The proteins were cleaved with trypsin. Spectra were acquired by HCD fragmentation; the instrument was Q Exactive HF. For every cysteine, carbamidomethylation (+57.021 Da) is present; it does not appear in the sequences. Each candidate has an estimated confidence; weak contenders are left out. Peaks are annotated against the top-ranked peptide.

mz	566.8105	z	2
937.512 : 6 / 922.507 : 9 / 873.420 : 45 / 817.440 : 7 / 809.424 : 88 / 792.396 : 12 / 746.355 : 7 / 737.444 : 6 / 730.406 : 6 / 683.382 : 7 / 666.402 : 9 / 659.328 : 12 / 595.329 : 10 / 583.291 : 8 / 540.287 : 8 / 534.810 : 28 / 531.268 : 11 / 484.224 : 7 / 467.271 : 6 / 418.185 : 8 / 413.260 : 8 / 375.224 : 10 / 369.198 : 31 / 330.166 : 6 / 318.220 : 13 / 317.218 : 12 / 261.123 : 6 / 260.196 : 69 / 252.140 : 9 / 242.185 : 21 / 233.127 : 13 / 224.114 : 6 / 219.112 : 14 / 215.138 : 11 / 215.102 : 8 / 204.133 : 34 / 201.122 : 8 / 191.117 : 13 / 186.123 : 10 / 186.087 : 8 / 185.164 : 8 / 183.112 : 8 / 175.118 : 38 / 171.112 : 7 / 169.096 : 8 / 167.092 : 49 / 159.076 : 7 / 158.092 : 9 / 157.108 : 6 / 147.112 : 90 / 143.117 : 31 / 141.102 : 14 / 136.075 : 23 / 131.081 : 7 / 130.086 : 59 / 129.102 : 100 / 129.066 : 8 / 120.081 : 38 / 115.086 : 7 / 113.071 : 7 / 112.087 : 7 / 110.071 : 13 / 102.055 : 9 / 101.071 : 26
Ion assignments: y1-H2O at 129.102 | y1 at 147.112 | b7-CH4SO at 809.424 | y2 at 260.196 | y1-NH3 at 130.086 | b7 at 873.420 | prec-CH4SO²⁺ at 534.810 | immonium Q at 101.071 | y2-H2O at 242.185 | b5 at 659.328 | b4 at 531.268 | b5-CH4SO at 595.329 | y3 at 375.224 | b8-CH4SO at 922.507 | b3 at 418.185 | immonium R-NH3 at 112.087 | b5²⁺ at 330.166 | b4-CH4SO at 467.271
Interpretation: RNM[Oxidation]IQVDLK
Conf.: very high, 99%
Modified residues: oxidation on M3
Theoretical neutral mass: 1131.6070 Da
Mass error: -0.5 ppm
Intensity explained: 51%
Backbone bonds with an ion: 6 of 8
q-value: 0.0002